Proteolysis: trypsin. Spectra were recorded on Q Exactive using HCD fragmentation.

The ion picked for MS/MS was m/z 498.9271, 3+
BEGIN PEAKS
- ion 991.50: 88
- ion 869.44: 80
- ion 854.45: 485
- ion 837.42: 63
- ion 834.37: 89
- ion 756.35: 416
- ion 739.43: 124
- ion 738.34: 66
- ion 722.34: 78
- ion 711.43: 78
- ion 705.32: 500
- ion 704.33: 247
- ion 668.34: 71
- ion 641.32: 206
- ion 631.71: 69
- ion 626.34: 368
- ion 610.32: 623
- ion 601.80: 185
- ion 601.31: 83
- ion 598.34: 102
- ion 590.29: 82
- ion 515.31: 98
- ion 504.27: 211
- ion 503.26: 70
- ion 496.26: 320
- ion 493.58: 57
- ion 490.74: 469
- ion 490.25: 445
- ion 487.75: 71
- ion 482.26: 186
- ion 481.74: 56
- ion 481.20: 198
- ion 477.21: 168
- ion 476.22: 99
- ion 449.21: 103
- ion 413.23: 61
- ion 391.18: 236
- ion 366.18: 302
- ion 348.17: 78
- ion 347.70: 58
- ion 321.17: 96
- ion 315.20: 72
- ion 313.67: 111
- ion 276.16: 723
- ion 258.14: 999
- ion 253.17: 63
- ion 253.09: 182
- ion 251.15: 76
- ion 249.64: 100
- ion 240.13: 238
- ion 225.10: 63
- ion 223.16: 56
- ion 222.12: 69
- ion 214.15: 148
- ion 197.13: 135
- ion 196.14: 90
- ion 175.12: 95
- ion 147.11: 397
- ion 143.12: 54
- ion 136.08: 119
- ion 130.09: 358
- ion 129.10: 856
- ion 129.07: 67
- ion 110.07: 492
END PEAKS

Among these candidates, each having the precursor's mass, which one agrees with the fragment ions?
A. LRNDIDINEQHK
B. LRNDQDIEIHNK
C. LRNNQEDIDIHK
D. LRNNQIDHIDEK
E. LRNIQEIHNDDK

LRNNQIDHIDEK, choice D.

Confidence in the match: almost certain
Peaks accounted for: 147.11: y1 +K, 276.16: y2 +E, 391.18: y3 +D, 504.27: y4 +I, 641.32: y5 +H, 321.17: y5^2, 756.35: y6 +D, 869.44: y7 +I, 249.64: b4^2, 626.34: b5 +Q, 313.67: b5^2, 854.45: b7 +ID, 991.50: b8 +H, 496.26: b8^2, 610.32: b10^2 +ID, 129.10: y1-H2O, 130.09: y1-NH3, 258.14: y2-H2O, 738.34: y6-H2O, 490.25: y8-H2O^2, 490.74: y8-NH3^2, 253.17: b2-NH3, 837.42: b7-NH3, 487.75: b8-NH3^2, 601.31: b10-H2O^2, 601.80: b10-NH3^2, 598.34: a5, 223.16: int HI-CO, 225.10: int DH-CO, 251.15: int HI, 253.09: int DH, 366.18: int IDH, 110.07: immonium H